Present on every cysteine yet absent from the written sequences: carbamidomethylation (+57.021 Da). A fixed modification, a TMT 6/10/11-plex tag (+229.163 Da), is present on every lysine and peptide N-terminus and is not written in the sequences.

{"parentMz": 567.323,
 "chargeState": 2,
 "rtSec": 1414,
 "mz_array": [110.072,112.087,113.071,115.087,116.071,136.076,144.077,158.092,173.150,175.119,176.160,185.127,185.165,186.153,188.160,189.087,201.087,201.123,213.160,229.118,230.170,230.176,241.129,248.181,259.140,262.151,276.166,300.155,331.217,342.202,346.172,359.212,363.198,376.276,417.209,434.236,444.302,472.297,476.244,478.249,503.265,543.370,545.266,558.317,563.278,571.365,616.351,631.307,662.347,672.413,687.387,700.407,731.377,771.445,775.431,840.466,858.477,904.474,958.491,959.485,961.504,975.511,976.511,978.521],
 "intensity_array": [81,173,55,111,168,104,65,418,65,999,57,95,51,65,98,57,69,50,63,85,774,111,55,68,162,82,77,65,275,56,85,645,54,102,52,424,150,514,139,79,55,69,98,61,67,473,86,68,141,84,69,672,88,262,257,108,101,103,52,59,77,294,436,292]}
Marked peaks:
ion	m/z
y1 +R	175.12
y2 +T	276.17
y3 +S	363.20
y4 +A	434.24
y5 +E	563.28
y6 +V	662.35
y7 +I	775.43
b1 +E	359.21
b2 +I	472.30
b3 +V	571.37
b4 +E	700.41
b5 +A	771.45
b6 +S	858.48
y1-NH3	158.09
y2-NH3	259.14
y3-NH3	346.17
y4-NH3	417.21
y5-H2O	545.27
b6-H2O	840.47
a1	331.22
a2	444.30
a3	543.37
a4	672.41
precursor-H2O²⁺	558.32
int(IV-CO)	185.17
int(ST)	189.09
int(EA)	201.09
int(VE-CO)	201.12
int(IV)	213.16
int(VE)	229.12
int(VEA)	300.16
int(IVE)	342.20
Imm-R-NH3	112.09
cleaved tag	230.17
Match: EIVEASTR
Match probability: 99%
Mods: only the fixed ones | Elemental formula: C45[13C]4H85N12[15N]O17 | Calculated mass: 1132.6291 Da | Source protein: Protein FAM83B (FAM83B, Q5T0W9) | Location: 165-172 | Precursor neutral mass: 1132.631 Da | Stretches of unproven order: none

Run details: Sample: Homo sapiens. The sample: run type: fraction series; material: cells; fraction: 1. Digested with trypsin. The instrument in this experiment was Q Exactive HF; ions were fragmented by HCD.